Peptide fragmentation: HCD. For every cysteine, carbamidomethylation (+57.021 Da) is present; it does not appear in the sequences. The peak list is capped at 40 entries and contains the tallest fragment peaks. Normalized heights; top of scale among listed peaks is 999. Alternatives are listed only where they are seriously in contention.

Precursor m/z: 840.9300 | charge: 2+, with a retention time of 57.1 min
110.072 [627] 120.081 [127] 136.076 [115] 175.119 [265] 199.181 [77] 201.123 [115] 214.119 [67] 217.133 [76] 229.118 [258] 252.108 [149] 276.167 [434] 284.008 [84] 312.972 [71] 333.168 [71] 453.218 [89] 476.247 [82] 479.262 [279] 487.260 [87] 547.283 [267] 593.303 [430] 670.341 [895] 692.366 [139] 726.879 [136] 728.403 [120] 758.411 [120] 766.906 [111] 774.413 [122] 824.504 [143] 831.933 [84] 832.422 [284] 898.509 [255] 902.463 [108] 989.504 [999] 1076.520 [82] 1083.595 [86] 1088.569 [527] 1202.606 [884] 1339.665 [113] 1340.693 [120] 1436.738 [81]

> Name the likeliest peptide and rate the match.
  DLLHNVSQNIAAETR, probability 90%

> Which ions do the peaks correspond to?
110.07 = H immonium; 175.12 = y(1); 201.12 = a(2); 214.12 = int. NV; 229.12 = b(2); 252.11 = int. HN; 276.17 = y(2); 476.25 = y(4); 479.26 = b(4); 547.28 = y(5); 593.30 = b(5); 670.34 = y(12)^2+; 692.37 = b(6); 726.88 = y(13)^2+; 774.41 = y(7); 831.93 = parent-H2O^2+; 832.42 = parent-NH3^2+; 902.46 = y(8); 989.50 = y(9); 1088.57 = y(10); 1202.61 = y(11); 1339.67 = y(12)

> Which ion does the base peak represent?
Peak m/z 989.504 -> y(9): the last 9 residues (SQNIAAETR), charge 1+.